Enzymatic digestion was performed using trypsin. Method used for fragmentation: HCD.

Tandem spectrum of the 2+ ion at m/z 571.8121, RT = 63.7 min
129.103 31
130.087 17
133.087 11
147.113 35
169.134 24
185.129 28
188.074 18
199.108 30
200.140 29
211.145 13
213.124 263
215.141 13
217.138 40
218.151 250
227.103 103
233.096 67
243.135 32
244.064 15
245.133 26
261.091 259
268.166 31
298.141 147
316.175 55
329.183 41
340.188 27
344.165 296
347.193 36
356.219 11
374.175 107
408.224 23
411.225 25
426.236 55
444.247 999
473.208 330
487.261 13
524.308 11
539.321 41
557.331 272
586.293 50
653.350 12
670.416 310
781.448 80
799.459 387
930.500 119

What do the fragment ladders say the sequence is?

The precursor at m/z 571.8121, charge 2+, has a neutral mass of 1141.610 Da.

Reading from the C-terminal end, the y series starts at water plus a proton (19.018):
y1 147.113: +128.095 = K
y2 218.151: +71.038 = A
y3 347.193: +129.042 = E
y4 444.247: +97.054 = P
y5 557.331: +113.084 = L/I
y6 670.416: +113.085 = L/I
y7 799.459: +129.043 = E
y8 930.500: +131.041 = M
From the last y ion up to MH+: 212.12 = a gap, not read here

b series, read from the N-terminus, starting from a proton (1.007):
b 213.124: +212.117 = a gap, not read here
b 344.165: +131.041 = M
b 473.208: +129.043 = E
b 586.293: +113.085 = L/I

Result: [212.117 Da]MELLPEAK, incomplete where a mass is shown. L stands for leucine or isoleucine, which have the same mass.

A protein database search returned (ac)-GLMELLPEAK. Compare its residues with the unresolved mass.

212.117 Da is (ac)-GL, whose residues add up to 212.116.
Whole peptide: calculated 1141.605 Da, measured 1141.610.

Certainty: confident, 99%
Peak identities:
m/z 147.113: y1+
m/z 218.151: y2+
m/z 347.193: y3+
m/z 444.247: y4+
m/z 557.331: y5+
m/z 670.416: y6+
m/z 799.459: y7+
m/z 930.500: y8+
m/z 213.124: b2+
m/z 344.165: b3+
m/z 473.208: b4+
m/z 586.293: b5+
m/z 129.103: y1-H2O+
m/z 130.087: y1-NH3+
m/z 200.140: y2-H2O+
m/z 329.183: y3-H2O+
m/z 426.236: y4-H2O+
m/z 539.321: y5-H2O+
m/z 781.448: y7-H2O+
m/z 185.129: a2+
m/z 199.108: int. PE-CO
m/z 211.145: int. LP
m/z 215.141: int. EL-CO
m/z 217.138: int. LM-CO
m/z 227.103: int. PE
m/z 233.096: int. ME-CO
m/z 243.135: int. EL
m/z 245.133: int. LM
m/z 261.091: int. ME
m/z 298.141: int. PEA
m/z 340.188: int. LPE
m/z 356.219: int. ELL
m/z 374.175: int. LME
m/z 411.225: int. LPEA
m/z 487.261: int. LMEL